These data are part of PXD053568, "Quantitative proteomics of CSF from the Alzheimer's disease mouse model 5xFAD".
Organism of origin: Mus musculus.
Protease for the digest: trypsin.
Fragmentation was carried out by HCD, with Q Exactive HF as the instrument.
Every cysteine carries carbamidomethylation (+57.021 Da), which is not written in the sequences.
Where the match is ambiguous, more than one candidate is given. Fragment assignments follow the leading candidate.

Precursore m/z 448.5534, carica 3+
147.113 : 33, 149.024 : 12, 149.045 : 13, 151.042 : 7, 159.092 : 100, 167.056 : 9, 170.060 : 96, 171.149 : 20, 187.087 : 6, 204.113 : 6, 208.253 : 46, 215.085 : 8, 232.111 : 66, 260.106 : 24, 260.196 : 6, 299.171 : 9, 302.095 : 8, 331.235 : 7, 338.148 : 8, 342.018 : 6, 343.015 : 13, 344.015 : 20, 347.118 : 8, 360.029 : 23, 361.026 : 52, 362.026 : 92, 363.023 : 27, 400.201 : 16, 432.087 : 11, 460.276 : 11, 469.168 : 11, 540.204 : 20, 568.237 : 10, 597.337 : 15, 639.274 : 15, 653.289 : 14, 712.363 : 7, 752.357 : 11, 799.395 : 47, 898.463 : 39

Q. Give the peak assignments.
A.
147.11  y1
260.20  y2
331.24  y3
460.28  y4
597.34  y5
299.17  y5++
712.36  y6
799.40  y7
400.20  y7++
898.46  y8
347.12  b2
338.15  internal HEA
469.17  internal SDHE
159.09  W immonium

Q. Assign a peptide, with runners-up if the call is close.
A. WCVVSDHEAIK
Confidence: 99%
Other candidates: nothing close

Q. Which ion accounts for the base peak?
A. The peak at m/z 159.092 is the ion W immonium, which here means the immonium ion of tryptophan.

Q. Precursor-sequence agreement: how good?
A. Calc. m/z 448.5519, error +3.3 ppm.

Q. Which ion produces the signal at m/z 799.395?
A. At m/z 799.395 the ion is y7, which denotes the last 7 residues (SDHEAIK), charge 1+.